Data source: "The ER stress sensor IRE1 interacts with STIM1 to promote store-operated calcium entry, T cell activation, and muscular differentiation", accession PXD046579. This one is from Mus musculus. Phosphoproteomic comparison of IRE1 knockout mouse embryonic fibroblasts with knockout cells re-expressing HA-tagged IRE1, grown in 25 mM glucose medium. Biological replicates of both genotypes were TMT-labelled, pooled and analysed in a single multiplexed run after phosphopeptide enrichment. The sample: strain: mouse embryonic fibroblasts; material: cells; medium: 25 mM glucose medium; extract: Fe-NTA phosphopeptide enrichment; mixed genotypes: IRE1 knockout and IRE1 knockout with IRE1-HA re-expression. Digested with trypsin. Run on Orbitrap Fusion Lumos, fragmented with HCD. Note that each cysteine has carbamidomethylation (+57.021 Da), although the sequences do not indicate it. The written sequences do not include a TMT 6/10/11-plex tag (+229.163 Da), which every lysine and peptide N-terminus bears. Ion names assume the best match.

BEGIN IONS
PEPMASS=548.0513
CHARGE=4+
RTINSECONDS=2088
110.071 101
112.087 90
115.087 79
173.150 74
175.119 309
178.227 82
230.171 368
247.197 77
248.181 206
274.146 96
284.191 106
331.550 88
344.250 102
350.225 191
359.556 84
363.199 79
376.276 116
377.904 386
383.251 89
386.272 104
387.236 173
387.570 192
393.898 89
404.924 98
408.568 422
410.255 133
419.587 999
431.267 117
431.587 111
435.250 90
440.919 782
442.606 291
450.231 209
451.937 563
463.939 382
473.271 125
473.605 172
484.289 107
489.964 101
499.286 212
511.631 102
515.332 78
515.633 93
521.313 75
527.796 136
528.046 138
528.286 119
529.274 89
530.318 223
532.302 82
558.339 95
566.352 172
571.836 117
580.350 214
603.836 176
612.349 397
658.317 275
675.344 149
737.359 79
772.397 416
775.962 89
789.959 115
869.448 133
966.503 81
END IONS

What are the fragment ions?
imm(R-17): 112.087
y1: 175.119
tag ion: 230.171
y5(2+): 274.146
b8(3+): 359.556
y3: 363.199
b1: 386.272
b9(3+): 408.568
b6-17(2+): 431.267
b10(3+): 440.919
y4: 450.231
b11(3+): 473.271
b11(3+) 13C: 473.605
y5-18: 529.274
b8-17(2+): 530.318
b9-17(2+): 603.836
b9(2+): 612.349
y6-17: 658.317
y6: 675.344
y7: 772.397
y8: 869.448
y9: 966.503

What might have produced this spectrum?
RPAPARPTM[+15.9949]PPPQPSSTR, confident

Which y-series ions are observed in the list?
y1, y3, y4, y5, y6, y7, y8 and y9.